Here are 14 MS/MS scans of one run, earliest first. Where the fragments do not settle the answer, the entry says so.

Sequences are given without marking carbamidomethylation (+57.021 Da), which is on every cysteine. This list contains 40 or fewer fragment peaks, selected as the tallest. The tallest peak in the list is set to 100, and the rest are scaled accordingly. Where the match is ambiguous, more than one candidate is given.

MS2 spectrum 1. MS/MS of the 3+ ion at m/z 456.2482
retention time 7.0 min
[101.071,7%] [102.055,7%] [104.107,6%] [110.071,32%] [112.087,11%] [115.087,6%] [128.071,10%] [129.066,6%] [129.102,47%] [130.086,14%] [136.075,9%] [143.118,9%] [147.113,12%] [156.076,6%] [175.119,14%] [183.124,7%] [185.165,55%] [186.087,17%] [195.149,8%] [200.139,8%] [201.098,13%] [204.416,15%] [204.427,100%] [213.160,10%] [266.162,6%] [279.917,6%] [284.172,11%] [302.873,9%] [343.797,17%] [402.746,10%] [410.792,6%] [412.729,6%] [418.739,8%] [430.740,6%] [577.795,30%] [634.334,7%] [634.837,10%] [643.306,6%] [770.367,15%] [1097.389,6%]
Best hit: VLGQAKQ[Deamidated]EVEHK
Match confidence: more likely than not, 80%
Fragment assignments: y1 147.113, y2 284.172, y6 770.367, y10 2+ 577.795, y11 2+ 634.334, b2 213.160, y1-H2O 129.102, y1-NH3 130.086, y2-H2O 266.162, b2-H2O 195.149, a2 185.165, immonium Q 101.071, immonium E 102.055, immonium H 110.071, y11 2+ M+1 634.837

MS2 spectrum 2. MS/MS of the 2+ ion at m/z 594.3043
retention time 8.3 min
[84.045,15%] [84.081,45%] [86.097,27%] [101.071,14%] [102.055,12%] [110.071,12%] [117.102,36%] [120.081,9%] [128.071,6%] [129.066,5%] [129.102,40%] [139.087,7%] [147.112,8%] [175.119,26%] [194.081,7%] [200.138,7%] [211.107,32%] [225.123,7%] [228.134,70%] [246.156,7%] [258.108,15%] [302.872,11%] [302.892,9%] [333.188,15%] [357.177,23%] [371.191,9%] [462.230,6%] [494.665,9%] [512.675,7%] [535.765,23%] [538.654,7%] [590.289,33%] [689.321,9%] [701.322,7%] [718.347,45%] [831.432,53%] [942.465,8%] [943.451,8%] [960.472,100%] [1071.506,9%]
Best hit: VQELQQQ[Deamidated]SAR
Match confidence: highly likely, 95%
Chemical formula: C48H82N16O19 | Bonds covered: 8 of 9
Fragment assignments: y1 175.119, y2 246.156, y3 333.188, y4 462.230, y5 590.289, y6 718.347, y7 831.432, y8 960.472, b2 228.134, b3 357.177, y6-NH3 701.322, y8-NH3 943.451, y9-NH3 1071.506, y9-H2O 2+ 535.765, b2-NH3 211.107, a2 200.138, internal QE 258.108, internal QEL 371.191, immonium E-H2O 84.045, immonium L/I 86.097, immonium Q 101.071, immonium E 102.055

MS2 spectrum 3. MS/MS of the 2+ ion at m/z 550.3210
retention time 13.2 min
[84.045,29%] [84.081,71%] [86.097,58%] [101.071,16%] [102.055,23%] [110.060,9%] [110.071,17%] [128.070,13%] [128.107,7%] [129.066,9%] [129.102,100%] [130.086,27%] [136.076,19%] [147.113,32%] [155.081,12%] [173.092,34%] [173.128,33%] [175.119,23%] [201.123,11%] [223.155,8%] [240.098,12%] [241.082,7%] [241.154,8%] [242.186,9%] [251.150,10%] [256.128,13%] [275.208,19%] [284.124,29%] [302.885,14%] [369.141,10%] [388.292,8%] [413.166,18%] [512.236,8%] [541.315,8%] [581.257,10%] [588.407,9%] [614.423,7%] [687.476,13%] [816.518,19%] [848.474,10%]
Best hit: [Delta:H(2)C(2)]-EQEVSILKK
Match confidence: highly likely, 90%
Bonds covered: 6 of 8
Fragment assignments: y1 147.113, y2 275.208, y3 388.292, y5 588.407, y6 687.476, y7 816.518, b2 284.124, b3 413.166, b4 512.236, y1-H2O 129.102, y1-NH3 130.086, b5-H2O 581.257, a1 128.070, a2 256.128, precursor-H2O 2+ 541.315, immonium E-H2O 84.045, immonium K-NH3 84.081, immonium L/I 86.097, immonium Q 101.071, immonium E 102.055

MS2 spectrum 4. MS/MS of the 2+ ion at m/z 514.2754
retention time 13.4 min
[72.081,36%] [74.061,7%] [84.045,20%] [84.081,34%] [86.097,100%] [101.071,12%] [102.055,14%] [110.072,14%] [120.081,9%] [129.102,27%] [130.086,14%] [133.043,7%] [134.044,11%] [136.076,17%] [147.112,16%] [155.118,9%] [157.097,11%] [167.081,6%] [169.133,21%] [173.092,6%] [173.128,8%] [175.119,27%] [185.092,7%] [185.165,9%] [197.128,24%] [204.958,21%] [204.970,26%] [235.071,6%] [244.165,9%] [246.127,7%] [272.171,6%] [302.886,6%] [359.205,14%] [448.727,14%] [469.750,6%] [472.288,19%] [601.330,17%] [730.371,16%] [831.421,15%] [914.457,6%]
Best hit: [Delta:H(2)C(2)]-LGTEEISPR
Match confidence: about even, 50%
Fragment assignments: y1 175.119, y2 272.171, y3 359.205, y4 472.288, y5 601.330, y6 730.371, y7 831.421, b2 197.128, a2 169.133, immonium T 74.061, immonium E-H2O 84.045, immonium L/I 86.097, immonium E 102.055

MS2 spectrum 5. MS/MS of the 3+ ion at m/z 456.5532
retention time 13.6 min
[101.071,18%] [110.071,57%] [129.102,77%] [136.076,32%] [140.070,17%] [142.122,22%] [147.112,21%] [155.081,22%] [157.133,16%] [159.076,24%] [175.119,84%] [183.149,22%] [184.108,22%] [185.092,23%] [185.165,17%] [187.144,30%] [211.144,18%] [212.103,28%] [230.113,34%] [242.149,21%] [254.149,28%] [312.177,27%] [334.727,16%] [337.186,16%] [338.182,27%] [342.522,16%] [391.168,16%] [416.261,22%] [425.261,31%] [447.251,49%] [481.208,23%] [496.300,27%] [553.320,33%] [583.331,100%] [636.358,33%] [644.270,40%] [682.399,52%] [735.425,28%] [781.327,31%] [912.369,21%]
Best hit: LTGAIMHYGNM[Dioxidation]K
Match confidence: about even, 40%
Fragment assignments: y1 147.112, y4 481.208, y5 644.270, y6 781.327, y6 2+ 391.168, y7 912.369, y1-H2O 129.102, b3-H2O 254.149, a2 187.144, internal TGA-H2O 212.103, internal TGA 230.113, internal GAI 242.149, immonium H 110.071, immonium Y 136.076

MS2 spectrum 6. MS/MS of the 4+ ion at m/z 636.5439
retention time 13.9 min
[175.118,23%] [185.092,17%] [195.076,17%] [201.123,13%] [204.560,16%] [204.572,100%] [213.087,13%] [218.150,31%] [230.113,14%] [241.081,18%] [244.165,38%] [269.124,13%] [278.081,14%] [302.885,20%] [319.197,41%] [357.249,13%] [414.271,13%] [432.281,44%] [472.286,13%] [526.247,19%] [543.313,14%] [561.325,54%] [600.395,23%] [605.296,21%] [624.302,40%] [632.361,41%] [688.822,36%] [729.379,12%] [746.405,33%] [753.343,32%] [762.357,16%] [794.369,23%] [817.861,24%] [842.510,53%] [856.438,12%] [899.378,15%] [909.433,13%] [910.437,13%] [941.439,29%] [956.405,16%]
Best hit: VKEM[Oxidation]TERLEDEEEM[Dioxidation]NAELTAK
Match confidence: highly likely, 90%
Chemical formula: C102H171N27O44S2 | Bonds covered: 11 of 20
Fragment assignments: y2 218.150, y3 319.197, y4 432.281, y5 561.325, y6 632.361, y7 746.405, y8 909.433, b5 605.296, b10 2+ 624.302, b11 2+ 688.822, b12 2+ 753.343, b13 2+ 817.861, b14 2+ 899.378, b15 2+ 956.405, y2-NH3 201.123, y4-H2O 414.271, y5-H2O 543.313, y7-NH3 729.379, internal M[Dioxidation]N 278.081, y8 M+1 910.437

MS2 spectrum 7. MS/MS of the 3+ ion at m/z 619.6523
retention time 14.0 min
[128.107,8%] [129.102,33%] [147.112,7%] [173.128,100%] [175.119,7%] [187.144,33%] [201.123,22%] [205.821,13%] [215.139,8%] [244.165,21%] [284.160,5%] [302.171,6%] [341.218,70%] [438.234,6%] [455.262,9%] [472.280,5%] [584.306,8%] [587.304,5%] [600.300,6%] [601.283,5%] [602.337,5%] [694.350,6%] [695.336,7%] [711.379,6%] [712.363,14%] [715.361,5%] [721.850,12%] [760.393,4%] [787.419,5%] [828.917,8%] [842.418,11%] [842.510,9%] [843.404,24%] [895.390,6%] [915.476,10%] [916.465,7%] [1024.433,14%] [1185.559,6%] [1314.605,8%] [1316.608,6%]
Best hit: TVTIKEDQVMQQ[Deamidated]NPPK
Match confidence: highly likely, 95%
Chemical formula: C79H133N21O28S | Bonds covered: 14 of 15
Fragment assignments: y1 147.112, y2 244.165, y3 341.218, y4 455.262, y5 584.306, y6 712.363, y7 843.404, y10 1185.559, y11 1314.605, y12 2+ 721.850, y14 2+ 828.917, b2 201.123, b3 302.171, b7 787.419, b8 915.476, y1-H2O 129.102, y4-NH3 438.234, y6-NH3 695.336, b3-H2O 284.160, a2 173.128, internal TI-CO 187.144, internal TI 215.139, internal TIKE 472.280

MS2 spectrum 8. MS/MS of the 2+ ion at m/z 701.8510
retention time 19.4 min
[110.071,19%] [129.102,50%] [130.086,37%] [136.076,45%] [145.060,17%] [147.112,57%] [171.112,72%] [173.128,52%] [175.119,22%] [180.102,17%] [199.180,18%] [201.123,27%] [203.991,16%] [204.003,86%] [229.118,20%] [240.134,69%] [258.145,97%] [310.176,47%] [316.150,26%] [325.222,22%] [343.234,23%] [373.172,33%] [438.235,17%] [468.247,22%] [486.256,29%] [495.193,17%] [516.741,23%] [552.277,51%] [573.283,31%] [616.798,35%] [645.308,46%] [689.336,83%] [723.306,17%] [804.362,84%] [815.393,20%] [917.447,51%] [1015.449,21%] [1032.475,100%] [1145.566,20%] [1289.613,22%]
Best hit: LGSLDIDHNQYK
Match confidence: almost certain, 99%
Chemical formula: C61H95N17O21 | Bonds covered: 11 of 11
Fragment assignments: y1 147.112, y2 310.176, y3 438.235, y4 552.277, y5 689.336, y6 804.362, y7 917.447, y8 1032.475, y8 2+ 516.741, y9 1145.566, y9 2+ 573.283, y10 2+ 616.798, y11 1289.613, y11 2+ 645.308, b2 171.112, b3 258.145, b5 486.256, y1-H2O 129.102, y1-NH3 130.086, y8-NH3 1015.449, b3-H2O 240.134, b5-H2O 468.247, internal GS 145.060, internal SL-CO 173.128, internal SL 201.123, internal LD 229.118, internal SLD 316.150, internal GSLD 373.172, internal DHNQ 495.193, immonium H 110.071, immonium Y 136.076

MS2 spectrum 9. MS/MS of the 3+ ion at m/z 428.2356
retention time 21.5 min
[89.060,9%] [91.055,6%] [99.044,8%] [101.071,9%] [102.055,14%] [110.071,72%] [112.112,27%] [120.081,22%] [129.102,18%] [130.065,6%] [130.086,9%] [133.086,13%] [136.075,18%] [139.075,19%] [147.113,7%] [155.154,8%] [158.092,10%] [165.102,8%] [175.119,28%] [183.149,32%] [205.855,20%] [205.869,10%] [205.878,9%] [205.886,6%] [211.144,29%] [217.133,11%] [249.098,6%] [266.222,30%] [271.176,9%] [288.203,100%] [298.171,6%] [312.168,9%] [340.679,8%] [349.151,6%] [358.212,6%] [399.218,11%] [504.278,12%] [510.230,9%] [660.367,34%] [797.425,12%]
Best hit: [Delta:H(2)C(2)]-IAFQHGVTDLR
Match confidence: highly likely, 85%
Bonds covered: 8 of 10
Fragment assignments: y1 175.119, y2 288.203, y4 504.278, y6 660.367, y7 797.425, y7 2+ 399.218, b2 211.144, b3 358.212, b5 2+ 312.168, b6 2+ 340.679, y1-NH3 158.092, y2-NH3 271.176, a1 112.112, a2 183.149, immonium Q 101.071, immonium H 110.071, immonium F 120.081

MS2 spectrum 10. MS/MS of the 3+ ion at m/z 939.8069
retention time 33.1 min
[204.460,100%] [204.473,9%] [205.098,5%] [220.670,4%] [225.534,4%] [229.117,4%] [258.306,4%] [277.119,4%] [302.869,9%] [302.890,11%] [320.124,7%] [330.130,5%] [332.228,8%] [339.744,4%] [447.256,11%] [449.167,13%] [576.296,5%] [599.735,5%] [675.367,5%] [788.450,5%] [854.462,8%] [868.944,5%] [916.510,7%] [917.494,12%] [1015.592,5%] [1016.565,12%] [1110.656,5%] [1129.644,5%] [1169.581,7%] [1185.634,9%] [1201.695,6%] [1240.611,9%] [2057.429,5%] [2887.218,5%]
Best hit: N[Deamidated]GFEPASLKEEVGEEAIVELVEN[Deamidated]GKK
Match confidence: highly likely, 85%
Chemical formula: C123H197N29O46 | Bonds covered: 10 of 25
Fragment assignments: y3 332.228, y4 447.256, y5 576.296, y6 675.367, y7 788.450, y8 917.494, y9 1016.565, y10 1129.644, b3 320.124, b4 449.167, internal EEA 330.130

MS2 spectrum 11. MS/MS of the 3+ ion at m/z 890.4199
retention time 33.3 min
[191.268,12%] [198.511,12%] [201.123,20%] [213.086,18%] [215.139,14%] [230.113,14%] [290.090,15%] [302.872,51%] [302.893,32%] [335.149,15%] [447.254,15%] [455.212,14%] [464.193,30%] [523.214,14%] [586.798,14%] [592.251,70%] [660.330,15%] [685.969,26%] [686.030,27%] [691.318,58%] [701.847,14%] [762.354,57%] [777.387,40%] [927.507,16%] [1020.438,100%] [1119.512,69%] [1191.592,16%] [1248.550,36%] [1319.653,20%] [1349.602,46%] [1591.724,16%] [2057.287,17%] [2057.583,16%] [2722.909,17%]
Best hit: KKM[Oxidation]ESDLTQ[Deamidated]LQTEVEEAVQECR picked at isotope +1
Match confidence: more likely than not, 75%
Alternative assignments: KKM[Oxidation]ESDLTQLQ[Deamidated]TEVEEAVQECR picked at isotope +1 (less likely, 15%)
Fragment assignments (top candidate): y2 335.149, y3 464.193, y4 592.251, y5 691.318, y6 762.354, y8 1020.438, y9 1119.512, y10 1248.550, y11 1349.602, b10 1191.592, b11 1319.653, b11 2+ 660.330, b12-H2O 2+ 701.847, internal LT 215.139, internal QT 230.113

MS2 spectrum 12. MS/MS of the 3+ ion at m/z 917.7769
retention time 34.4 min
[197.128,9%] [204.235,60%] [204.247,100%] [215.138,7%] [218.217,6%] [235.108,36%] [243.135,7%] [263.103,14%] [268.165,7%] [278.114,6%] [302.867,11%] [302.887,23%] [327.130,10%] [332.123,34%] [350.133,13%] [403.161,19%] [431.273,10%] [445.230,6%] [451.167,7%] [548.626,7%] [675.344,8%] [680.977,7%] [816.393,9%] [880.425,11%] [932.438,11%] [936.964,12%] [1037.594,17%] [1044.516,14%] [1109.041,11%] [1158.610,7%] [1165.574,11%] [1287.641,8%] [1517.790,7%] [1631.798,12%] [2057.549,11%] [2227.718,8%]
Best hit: DFSALESQLQDTQELLQEEN[Deamidated]RQK picked at isotope +1
Match confidence: highly likely, 90%
Chemical formula: C115H184N32O46 | Bonds covered: 13 of 22
Fragment assignments: y3 431.273, y5 675.344, y7 932.438, y9 1158.610, y10 1287.641, y13 1631.798, y13 2+ 816.393, y14 2+ 880.425, y15 2+ 936.964, y17 2+ 1044.516, y18 2+ 1109.041, y19 2+ 1165.574, b2 263.103, b3 350.133, b3-H2O 332.123, b4-H2O 403.161, a2 235.108, internal LE-CO 215.138, internal LE 243.135

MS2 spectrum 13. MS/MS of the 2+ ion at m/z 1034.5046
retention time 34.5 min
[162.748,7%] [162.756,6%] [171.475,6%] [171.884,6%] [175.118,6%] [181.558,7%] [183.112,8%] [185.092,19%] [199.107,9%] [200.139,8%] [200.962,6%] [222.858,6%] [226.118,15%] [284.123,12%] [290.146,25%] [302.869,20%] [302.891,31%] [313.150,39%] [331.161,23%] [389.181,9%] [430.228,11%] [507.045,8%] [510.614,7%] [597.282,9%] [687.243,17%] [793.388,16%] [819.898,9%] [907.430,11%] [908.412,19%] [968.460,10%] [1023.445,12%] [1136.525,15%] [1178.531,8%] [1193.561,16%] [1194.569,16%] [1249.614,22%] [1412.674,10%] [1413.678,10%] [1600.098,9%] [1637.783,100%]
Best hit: TTQVPQYILDDFIQ[Deamidated]NDR picked at isotope +1
Match confidence: highly likely, 90%
Chemical formula: C91H139N23O32 | Bonds covered: 10 of 16
Fragment assignments: y1 175.118, y2 290.146, y6 793.388, y7 908.412, y8 1023.445, y9 1136.525, y10 1249.614, y11 1412.674, y13 1637.783, b3 331.161, b4 430.228, b2-H2O 185.092, b3-H2O 313.150, internal PQ 226.118, internal PQY 389.181, y11 M+1 1413.678

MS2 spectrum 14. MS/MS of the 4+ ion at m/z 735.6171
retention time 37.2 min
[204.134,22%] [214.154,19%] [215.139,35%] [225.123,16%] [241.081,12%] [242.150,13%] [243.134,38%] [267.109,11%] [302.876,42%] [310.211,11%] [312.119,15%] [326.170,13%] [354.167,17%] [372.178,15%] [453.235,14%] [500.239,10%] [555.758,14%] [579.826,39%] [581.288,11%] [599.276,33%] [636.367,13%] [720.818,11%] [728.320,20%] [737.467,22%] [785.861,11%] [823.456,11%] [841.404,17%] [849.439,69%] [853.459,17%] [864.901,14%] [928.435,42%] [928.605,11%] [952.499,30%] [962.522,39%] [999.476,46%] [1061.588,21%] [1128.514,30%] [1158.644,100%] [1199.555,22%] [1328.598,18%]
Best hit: Q[Deamidated]LEVEKLELQSALEEAEASLEHEEGK
Match confidence: highly likely, 85%
Alternative assignments: QLEVEKLELQSALEEAEASLEHEEGK picked at isotope +1 (less likely, 10%)
A deamidated peptide is hard to tell from a heavier isotope of the unmodified one.
Chemical formula: C125H203N31O50 | Bonds covered: 13 of 25
Fragment assignments (top candidate): y2 204.134, y5 599.276, y6 728.320, y7 841.404, y8 928.435, y9 999.476, y9 2+ 500.239, y10 1128.514, y11 1199.555, y12 1328.598, y14 2+ 785.861, y16 2+ 864.901, b2 243.134, b3 372.178, y10-H2O 2+ 555.758, y13-NH3 2+ 720.818, b2-H2O 225.123, b3-H2O 354.167, b4-H2O 453.235, b7-H2O 823.456, b8-H2O 952.499, a2 215.139, internal LQ-CO 214.154, internal LQ 242.150, internal EH 267.109

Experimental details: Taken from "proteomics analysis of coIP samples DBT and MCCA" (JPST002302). The sample material stems from Mus musculus. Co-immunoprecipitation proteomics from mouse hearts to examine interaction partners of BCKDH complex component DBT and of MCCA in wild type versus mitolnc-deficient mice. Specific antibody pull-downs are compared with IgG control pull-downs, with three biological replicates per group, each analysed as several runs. Conditions of this sample: treatment: IgG control pull-down. For digestion, trypsin was used. The spectra come from Q Exactive, and fragmentation was by HCD.